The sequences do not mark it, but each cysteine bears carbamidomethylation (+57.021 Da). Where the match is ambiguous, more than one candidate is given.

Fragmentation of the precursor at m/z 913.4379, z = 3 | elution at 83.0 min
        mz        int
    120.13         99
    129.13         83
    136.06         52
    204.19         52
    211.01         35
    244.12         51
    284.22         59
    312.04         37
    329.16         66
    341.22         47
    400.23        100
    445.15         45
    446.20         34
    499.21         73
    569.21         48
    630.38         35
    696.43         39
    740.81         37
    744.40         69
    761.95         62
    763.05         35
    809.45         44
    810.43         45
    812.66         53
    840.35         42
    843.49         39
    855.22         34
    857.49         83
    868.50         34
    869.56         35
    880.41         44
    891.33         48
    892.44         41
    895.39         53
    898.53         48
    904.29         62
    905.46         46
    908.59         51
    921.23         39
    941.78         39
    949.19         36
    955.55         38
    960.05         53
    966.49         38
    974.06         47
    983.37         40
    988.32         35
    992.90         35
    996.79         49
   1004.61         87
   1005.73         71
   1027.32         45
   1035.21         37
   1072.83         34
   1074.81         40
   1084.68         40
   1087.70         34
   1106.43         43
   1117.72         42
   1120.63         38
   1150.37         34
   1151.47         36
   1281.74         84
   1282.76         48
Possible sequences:
1. VFDTYSPHEDEAMVLFLNMVAPGR - 0.99
Calculated mass: 2737.2880 Da | Precursor mass error: +1.4 ppm | Explained intensity: 31% | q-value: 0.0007 | Source protein: Protein O-linked-mannose beta-1,2-N-acetylglucosaminyltransferase 1 (POMGNT1, Q8WZA1) | Location: 148-171 | Residues whose order the peaks leave open: V1-P7, H8-A12, P22-R24
Fragment assignments: 120.13 -> imm(F) | 136.06 -> imm(Y) | 329.16 -> y3 | 400.23 -> y4 | 499.21 -> y5 | 630.38 -> y6 | 696.43 -> b12 2+ | 744.40 -> y7 | 761.95 -> b13 2+ | 810.43 -> b7 | 857.49 -> y8 | 1004.61 -> y9 | 1005.73 -> y9 isotope | 1117.72 -> y10 | 1120.63 -> b19 2+

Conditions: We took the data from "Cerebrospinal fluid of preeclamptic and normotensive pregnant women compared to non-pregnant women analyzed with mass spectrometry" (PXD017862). Source species: Homo sapiens. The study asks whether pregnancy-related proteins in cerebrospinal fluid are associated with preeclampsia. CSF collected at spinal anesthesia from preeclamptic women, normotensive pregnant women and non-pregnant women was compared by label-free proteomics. The sample: material: cerebrospinal fluid; clinical group: preeclampsia. Proteins were cut into peptides with trypsin. What were the spectra measured on? Orbitrap Fusion Lumos. Expect fragment mass errors of up to 0.5 m/z.